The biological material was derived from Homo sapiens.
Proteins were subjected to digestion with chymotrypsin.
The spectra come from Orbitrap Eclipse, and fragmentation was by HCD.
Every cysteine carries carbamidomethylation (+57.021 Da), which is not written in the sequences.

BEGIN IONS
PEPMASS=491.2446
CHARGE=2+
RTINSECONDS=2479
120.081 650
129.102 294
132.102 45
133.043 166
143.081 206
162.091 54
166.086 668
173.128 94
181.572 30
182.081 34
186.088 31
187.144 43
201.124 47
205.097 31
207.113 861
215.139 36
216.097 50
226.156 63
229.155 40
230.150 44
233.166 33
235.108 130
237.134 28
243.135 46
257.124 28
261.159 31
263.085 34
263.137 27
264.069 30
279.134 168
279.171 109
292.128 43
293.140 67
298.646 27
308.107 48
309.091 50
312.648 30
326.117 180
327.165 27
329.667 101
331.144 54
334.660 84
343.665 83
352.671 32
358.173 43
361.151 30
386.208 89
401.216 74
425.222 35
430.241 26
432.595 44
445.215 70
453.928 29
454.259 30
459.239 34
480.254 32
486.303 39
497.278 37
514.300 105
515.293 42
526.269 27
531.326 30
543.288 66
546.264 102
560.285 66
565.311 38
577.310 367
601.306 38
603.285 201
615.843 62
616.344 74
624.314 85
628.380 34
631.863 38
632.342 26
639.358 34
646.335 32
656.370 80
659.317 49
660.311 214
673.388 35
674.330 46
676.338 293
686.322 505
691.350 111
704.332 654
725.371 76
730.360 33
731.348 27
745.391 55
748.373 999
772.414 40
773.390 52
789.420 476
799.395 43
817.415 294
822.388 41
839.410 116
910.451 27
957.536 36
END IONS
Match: AANTKGICF - near certain
Modifications: only the fixed ones; Chemical formula: C42H68N12O13S; Theoretical neutral mass: 980.4750 Da; Precursor error: -0.3 ppm; Bond coverage: 7 of 8; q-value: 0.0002; Source protein: Transketolase (TKT, P29401); Residues the ladder does not order: K5-G6
Interpreted peaks: Imm-F 120.081; Imm-C(cam) 133.043; b(2) 143.081; y(1) 166.086; b(3) 257.124; y(2)-18 308.107; y(2) 326.117; GIC internal 331.144; b(4) 358.173; NTKG internal 401.216; KGIC internal 459.239; a(6) 515.293; b(6)-17 526.269; b(6) 543.288; y(5) 624.314; a(7) 628.380; b(7) 656.370; y(6) 725.371; y(7)-17 822.388; y(7) 839.410; y(8) 910.451